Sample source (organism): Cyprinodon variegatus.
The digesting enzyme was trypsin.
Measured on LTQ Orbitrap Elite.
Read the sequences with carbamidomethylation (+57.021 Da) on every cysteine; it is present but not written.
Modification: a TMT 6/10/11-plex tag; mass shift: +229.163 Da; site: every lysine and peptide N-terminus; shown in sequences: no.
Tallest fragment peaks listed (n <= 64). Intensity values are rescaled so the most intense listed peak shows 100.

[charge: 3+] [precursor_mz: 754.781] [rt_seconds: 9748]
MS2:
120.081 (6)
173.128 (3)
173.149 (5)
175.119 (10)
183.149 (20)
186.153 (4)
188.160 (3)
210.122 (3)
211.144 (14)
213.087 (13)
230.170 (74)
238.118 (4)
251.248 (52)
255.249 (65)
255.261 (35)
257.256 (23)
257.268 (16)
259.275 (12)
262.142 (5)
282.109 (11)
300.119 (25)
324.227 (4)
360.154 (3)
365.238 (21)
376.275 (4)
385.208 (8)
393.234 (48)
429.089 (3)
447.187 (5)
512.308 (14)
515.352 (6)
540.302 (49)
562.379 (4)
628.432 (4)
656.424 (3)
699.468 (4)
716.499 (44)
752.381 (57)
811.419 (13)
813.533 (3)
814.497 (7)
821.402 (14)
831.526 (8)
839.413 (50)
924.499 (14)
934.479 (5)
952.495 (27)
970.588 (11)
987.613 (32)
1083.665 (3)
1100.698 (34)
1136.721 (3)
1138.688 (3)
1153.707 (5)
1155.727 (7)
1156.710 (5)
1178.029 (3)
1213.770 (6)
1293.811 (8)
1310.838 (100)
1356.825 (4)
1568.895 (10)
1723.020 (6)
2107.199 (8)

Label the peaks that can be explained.
175.119 → y1 +R
716.499 → y4 +ALK
831.526 → y5 +D
987.613 → y7 +GV
1100.698 → y8 +I
1310.838 → y10 +PL
1723.020 → y14
393.234 → b1 +Y
540.302 → b2 +F
752.381 → b4 +PD
839.413 → b5 +S
952.495 → b6 +I
515.352 → y2-17
628.432 → y3-17
699.468 → y4-17
814.497 → y5-17
970.588 → y7-17
1083.665 → y8-17
1293.811 → y10-17
821.402 → b5-18
934.479 → b6-18
365.238 → a1
512.308 → a2
811.419 → a5
924.499 → a6
183.149 → internal IP-28
211.144 → internal IP
213.087 → internal PD
282.109 → internal PDS-18
300.119 → internal PDS
324.227 → internal IPL
360.154 → internal FPD
385.208 → internal IGVD
447.187 → internal FPDS
120.081 → F immonium
230.170 → tag ion

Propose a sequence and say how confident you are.
YFPDSIPLIGVDALKR (0.99)

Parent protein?
Kynurenine 3-monooxygenase (KMO, A0A3Q2CHD3), residues 263 to 278.

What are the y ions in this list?
y1, y4, y5, y7, y8, y10 and y14.